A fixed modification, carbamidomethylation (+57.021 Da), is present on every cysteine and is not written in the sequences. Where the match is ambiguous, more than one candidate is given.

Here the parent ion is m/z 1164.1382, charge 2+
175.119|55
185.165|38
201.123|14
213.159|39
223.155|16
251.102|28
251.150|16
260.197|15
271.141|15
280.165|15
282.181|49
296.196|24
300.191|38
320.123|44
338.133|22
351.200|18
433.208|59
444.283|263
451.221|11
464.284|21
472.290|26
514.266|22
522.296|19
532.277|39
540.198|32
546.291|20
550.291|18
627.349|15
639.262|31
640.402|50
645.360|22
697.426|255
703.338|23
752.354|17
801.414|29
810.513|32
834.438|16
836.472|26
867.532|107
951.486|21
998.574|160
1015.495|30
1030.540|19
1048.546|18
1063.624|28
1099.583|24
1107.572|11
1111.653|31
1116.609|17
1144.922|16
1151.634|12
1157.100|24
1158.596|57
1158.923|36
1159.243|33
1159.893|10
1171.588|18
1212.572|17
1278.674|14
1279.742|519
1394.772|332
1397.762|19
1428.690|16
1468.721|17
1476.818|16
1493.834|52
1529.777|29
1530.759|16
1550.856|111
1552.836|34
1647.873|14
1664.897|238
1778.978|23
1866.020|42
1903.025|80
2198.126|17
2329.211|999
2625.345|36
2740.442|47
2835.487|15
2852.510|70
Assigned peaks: y2 +IK 260.197 | y4 +PS 444.283 | y6 +PV 640.402 | y7 +G 697.426 | y8 +I 810.513 | y9 +G 867.532 | y10 +M 998.574 | y11 +I 1111.653 | y13 +PA 1279.742 | y14 +D 1394.772 | y15 +V 1493.834 | y16 +G 1550.856 | y17 +N 1664.897 | b2 +LV 213.159 | b3 +S 300.191 | b5 +YS 550.291 | b8 +ING 834.438 | b10 +VD 1048.546 | y15-NH3 1476.818 | y17-NH3 1647.873 | b3-H2O 282.181 | b5-H2O 532.277 | b6-H2O 645.360 | a2 185.165 | a5 522.296 | internal SI 201.123 | internal SY 251.102 | internal NGV 271.141 | internal SYS-H2O 320.123 | internal SYS 338.133 | internal GPVP 351.200 | internal SYSI 451.221
Ranked matches:
1. LVSYSINGVDPAIMGIGPVPSIK - 99%
PTMs: none | Calculated mass: 2326.2607 Da | Cleavages seen: 16 of 22 | Protein: Uncharacterized protein (NEMVEDRAFT_v1g188937, A7SEN0) | Position in protein: 279-301 | Taxon: Nematostella vectensis

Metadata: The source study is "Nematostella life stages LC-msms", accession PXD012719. Origin (species): Nematostella vectensis. Proteins were subjected to digestion with trypsin. Acquisition was done on Q Exactive. Multiply charged fragments may be listed at their singly charged m/z, since the data were charge-deconvoluted.